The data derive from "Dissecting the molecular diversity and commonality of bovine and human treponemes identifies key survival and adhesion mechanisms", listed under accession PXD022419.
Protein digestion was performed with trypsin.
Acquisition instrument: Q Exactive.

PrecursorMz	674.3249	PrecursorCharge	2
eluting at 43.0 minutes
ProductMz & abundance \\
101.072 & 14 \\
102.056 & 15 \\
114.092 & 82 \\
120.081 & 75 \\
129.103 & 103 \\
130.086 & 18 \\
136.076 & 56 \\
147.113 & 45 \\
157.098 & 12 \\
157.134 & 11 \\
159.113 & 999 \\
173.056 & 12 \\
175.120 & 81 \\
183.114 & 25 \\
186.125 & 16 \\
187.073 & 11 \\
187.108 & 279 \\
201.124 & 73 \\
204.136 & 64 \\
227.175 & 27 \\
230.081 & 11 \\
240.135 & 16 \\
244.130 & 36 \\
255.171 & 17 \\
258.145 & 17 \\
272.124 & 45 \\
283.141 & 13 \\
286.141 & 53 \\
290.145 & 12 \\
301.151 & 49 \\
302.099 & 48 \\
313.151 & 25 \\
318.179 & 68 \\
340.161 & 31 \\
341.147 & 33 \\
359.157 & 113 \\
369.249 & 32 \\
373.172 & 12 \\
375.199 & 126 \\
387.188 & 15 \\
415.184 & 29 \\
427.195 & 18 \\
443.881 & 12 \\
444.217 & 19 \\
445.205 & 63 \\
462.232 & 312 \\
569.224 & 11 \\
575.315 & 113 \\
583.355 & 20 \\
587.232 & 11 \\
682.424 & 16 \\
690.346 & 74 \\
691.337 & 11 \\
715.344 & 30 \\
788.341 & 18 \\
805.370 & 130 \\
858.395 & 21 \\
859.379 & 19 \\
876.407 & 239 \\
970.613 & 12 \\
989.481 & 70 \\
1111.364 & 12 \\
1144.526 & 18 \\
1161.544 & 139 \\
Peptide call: SVGDIADDISGNGK, probability 99%
PTMs: none; Calculated mass: 1346.6314 Da; Explained intensity: 82%; From protein: PASTA domain-containing protein (HMPREF9195_02213, A0AA87NNZ9); Observed mass: 1346.635 Da; Order not shown by the fragments: S1-V2
Peak assignments:
129.103 y(1)-H2O
130.086 y(1)-NH3
147.113 y(1)
157.098 internal VG
159.113 a(2)
173.056 internal GD
183.114 internal IS-H2O
186.125 y(2)-H2O
187.073 internal AD
187.108 b(2)
201.124 internal IS
204.136 y(2)
240.135 internal ISG-H2O
244.130 b(3)
258.145 internal ISG
272.124 internal VGD
286.141 internal GDI
301.151 y(3)-NH3
302.099 internal ADD
318.179 y(3)
341.147 b(4)-H2O
359.157 b(4)
373.172 internal DISG
375.199 y(4)
415.184 internal DIAD
444.217 y(5)-H2O
445.205 y(5)-NH3
462.232 y(5)
575.315 y(6)
690.346 y(7)
788.341 y(8)-NH3
805.370 y(8)
858.395 y(9)-H2O
859.379 y(9)-NH3
876.407 y(9)
1161.544 y(12)